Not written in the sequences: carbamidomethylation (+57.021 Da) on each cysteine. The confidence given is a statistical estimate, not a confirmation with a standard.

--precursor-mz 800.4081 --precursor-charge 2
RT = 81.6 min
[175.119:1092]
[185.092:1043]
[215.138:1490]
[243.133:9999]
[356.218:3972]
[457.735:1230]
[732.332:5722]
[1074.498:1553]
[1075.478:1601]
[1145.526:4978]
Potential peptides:
* LELVADQVSNGNQGR | fairly confident
Modifications: none
Chemical formula: C65H110N22O25
Matched intensity: 88%
Bonds covered: 6 of 14
Source protein: Filamentous haemagglutinin FhaB/tRNA nuclease CdiA-like TPS domain-containing protein (PA2462, Q9I120)
Position in protein: 2553-2567
Organism: Pseudomonas aeruginosa
Order taken from the database: L1-E2, D6-V8, S9-G14
Annotation:
* 175.119 = y1
* 215.138 = a2
* 243.133 = b2
* 356.218 = b3
* 732.332 = y7
* 1074.498 = y10
* 1145.526 = y11

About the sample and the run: The sample was prepared from Pseudomonas aeruginosa PAO1. Experimental condition: material: cells; medium: M9 minimal medium; time: 16 h (mid-log phase). The proteins were cleaved with trypsin. Instrument used: Q Exactive.